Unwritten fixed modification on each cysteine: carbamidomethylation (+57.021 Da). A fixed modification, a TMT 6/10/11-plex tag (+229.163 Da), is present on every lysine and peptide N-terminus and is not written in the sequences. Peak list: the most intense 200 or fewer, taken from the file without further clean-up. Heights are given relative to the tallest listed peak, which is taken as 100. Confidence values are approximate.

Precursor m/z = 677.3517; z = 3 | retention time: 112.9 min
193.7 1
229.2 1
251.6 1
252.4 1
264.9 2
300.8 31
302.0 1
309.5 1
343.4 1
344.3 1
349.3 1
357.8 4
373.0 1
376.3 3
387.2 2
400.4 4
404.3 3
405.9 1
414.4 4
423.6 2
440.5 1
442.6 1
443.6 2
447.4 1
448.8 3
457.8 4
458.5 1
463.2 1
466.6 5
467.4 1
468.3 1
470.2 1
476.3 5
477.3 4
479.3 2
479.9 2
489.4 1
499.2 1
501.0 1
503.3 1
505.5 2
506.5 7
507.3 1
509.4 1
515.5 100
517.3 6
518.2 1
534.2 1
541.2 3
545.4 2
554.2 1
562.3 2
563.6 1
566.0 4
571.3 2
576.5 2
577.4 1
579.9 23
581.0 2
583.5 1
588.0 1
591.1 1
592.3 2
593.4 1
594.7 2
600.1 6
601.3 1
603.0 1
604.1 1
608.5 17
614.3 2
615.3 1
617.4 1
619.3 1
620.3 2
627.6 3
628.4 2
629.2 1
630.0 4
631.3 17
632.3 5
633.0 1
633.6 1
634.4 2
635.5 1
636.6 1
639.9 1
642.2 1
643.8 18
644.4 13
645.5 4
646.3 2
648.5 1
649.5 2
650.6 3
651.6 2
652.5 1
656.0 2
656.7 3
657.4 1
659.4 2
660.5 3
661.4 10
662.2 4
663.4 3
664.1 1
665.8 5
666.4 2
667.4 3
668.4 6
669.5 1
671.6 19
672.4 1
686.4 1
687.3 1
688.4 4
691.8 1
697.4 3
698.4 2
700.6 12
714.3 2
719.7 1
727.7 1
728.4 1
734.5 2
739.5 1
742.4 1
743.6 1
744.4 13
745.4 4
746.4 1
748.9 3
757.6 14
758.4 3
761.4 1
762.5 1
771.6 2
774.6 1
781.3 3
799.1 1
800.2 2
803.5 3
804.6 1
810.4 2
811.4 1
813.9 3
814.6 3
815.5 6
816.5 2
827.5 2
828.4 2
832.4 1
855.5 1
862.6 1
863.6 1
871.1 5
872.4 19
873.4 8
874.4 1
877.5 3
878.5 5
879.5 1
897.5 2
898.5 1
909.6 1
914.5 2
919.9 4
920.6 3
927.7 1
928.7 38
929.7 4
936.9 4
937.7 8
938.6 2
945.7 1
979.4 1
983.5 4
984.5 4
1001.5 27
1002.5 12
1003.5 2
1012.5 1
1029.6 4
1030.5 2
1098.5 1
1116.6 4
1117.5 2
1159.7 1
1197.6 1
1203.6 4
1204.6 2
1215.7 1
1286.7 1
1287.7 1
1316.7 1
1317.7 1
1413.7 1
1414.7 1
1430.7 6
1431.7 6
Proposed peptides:
1. RVDNLSDEGALNINDR - secure, 99%
Mods: only the fixed ones
Formula: C80[13C]4H141N26[15N]O31
Theoretical neutral mass: 2029.0391 Da
Mass error: -2.9 ppm
Matched intensity: 57%
Bonds covered: 12 of 15
From protein: SEC24 homolog A, COPII coat complex component (Sec24a, D3ZZA8)
Taxon: Rattus norvegicus
Order not fixed by the main ion series: R1-D3, N4-L5
Annotation: 404.3 = y3 | 517.3 = y4 | 631.3 = y5 | 744.4 = y6 | 815.5 = y7 | 872.4 = y8 | 1001.5 = y9 | 1116.6 = y10 | 1203.6 = y11 | 1430.7 = y13 | 300.8 = b3++ | 457.8 = b6++ | 1029.6 = b7 | 515.5 = b7++ | 579.9 = b8++ | 608.5 = b9++ | 643.8 = b10++ | 700.6 = b11++ | 757.6 = b12++ | 871.1 = b14++ | 928.7 = b15++ | 614.3 = y5-NH3 | 983.5 = y9-H2O | 697.4 = b4-NH3 | 671.6 = p-H2O+++ | 518.2 = y4 13C | 615.3 = y5-NH3 13C | 632.3 = y5 13C | 698.4 = b4-NH3 13C | 745.4 = y6 13C | 816.5 = y7 13C | 873.4 = y8 13C | 1002.5 = y9 13C | 1030.5 = b7 13C | 1117.5 = y10 13C | 1204.6 = y11 13C | 1431.7 = y13 13C

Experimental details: The sample originates from Rattus norvegicus. Sample details: strain: Han Wistar (RjHan:WI); time: 12 weeks on diet; diet: CDAA and CSAA animals mixed in one TMT plex. The peptides result from digestion with trypsin. Mass spectrometer Orbitrap Fusion Lumos, fragmentation CID. Low-resolution MS/MS; allow 0.5 m/z on fragment masses.